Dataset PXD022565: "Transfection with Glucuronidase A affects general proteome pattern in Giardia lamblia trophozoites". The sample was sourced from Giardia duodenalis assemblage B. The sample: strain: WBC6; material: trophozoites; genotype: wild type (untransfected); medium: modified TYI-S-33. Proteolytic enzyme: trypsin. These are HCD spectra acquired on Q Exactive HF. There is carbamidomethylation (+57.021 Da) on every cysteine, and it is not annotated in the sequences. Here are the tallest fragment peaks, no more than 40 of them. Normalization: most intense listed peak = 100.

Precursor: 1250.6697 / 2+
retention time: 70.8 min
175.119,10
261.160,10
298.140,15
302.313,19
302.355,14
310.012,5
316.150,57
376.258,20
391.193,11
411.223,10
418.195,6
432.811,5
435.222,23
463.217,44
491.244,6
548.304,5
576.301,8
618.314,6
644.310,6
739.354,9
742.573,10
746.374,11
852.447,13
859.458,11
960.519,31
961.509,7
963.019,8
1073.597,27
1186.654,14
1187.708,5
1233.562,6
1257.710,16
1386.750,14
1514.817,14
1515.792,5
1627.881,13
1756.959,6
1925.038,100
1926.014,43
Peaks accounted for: 1925.038 is y(17), 316.150 is b(3), 463.217 is b(4), 960.519 is y(8), 1073.597 is y(9), 435.222 is a(4), 1257.710 is y(11), 298.140 is b(3)-H2O, 1514.817 is y(13), 1386.750 is y(12), 1627.881 is y(14), 746.374 is y(6), 859.458 is y(7), 391.193 is y(3), 411.223 is IPAE internal, 175.119 is y(1), 261.160 is LF internal, 963.019 is y(17)^2+, 576.301 is b(5), 1756.959 is y(15), 618.314 is y(5), 548.304 is a(5)
Proposed peptide: SDLFIPAELQEAILTLQNLSER - very strong
Error: +1.1 ppm
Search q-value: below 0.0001
Species: Giardia duodenalis
Observed mass: 2499.325 Da